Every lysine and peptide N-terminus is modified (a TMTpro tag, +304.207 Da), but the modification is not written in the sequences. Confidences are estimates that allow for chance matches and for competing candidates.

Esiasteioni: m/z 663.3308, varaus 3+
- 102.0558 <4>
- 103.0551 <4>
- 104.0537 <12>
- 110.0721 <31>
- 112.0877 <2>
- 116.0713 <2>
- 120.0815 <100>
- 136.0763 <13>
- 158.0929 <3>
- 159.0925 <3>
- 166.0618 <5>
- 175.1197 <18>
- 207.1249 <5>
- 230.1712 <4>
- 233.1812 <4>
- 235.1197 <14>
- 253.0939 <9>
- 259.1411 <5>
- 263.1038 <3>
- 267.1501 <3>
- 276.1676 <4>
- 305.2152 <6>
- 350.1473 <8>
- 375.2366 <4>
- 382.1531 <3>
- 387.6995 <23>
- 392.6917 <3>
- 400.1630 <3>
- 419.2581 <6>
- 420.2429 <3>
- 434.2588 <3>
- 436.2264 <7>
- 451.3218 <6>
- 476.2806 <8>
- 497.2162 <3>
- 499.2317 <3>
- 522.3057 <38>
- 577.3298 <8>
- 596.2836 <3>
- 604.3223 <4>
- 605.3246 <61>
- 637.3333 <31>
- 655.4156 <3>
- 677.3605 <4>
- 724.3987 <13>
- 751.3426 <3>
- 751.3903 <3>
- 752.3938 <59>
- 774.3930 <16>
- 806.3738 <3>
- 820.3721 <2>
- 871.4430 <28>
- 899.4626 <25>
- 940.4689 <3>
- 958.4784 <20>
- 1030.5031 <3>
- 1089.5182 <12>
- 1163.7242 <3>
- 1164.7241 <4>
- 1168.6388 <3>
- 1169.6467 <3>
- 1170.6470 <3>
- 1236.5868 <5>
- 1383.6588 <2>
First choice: NGEFFMSPHDFVTR (very high)
Mods: only the fixed ones; Molecular formula: C84[13C]7H131N21[15N]2O25S; Calculated monoisotopic mass: 1986.9583 Da; Mass error: +6.2 ppm; Share of listed intensity explained: 87%; Backbone bonds with an ion: 13 of 13; Source protein: Electrogenic aspartate/glutamate antiporter SLC25A13, mitochondrial (Slc25a13, Q9QXX4); Measured neutral mass: 1986.971 Da; Order not fixed by the main ion series: none
Labelled peaks: 102.0558 -> E immonium, 104.0537 -> M immonium, 110.0721 -> H immonium, 112.0877 -> R-NH3 immonium, 120.0815 -> F immonium, 158.0929 -> y1-NH3, 175.1197 -> y1, 207.1249 -> PH-CO internal, 235.1197 -> PH internal, 253.0939 -> HD internal, 259.1411 -> y2-NH3, 263.1038 -> DF internal, 276.1676 -> y2, 305.2152 -> tag ion, 350.1473 -> PHD internal, 375.2366 -> y3, 387.6995 -> y6(2+), 400.1630 -> HDF internal, 419.2581 -> b1, 436.2264 -> y7(2+), 476.2806 -> b2, 497.2162 -> PHDF internal, 499.2317 -> HDFV internal, 522.3057 -> y4, 577.3298 -> a3, 596.2836 -> PHDFV internal, 605.3246 -> b3, 637.3333 -> y5, 724.3987 -> a4, 752.3938 -> b4, 774.3930 -> y6, 871.4430 -> y7, 899.4626 -> b5, 940.4689 -> y8-H2O, 958.4784 -> y8, 1030.5031 -> b6, 1089.5182 -> y9, 1236.5868 -> y10, 1383.6588 -> y11

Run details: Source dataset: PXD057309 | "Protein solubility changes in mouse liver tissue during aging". The analysed material came from Mus musculus. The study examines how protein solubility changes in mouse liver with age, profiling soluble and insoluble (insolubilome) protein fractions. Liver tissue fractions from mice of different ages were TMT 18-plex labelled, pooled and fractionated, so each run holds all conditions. Liver fractions run on short gels, in-gel trypsin digestion, TMT 18-plex labelling, pooled, basic pH reverse-phase offline fractionation, nano C18 acidic LC-MS/MS (90 min) in data-dependent HCD mode. Sample conditions: run type: fraction series; material: liver; fraction: 48. Protease used: trypsin. The instrument in this experiment was Orbitrap Exploris 480; ions were fragmented by HCD.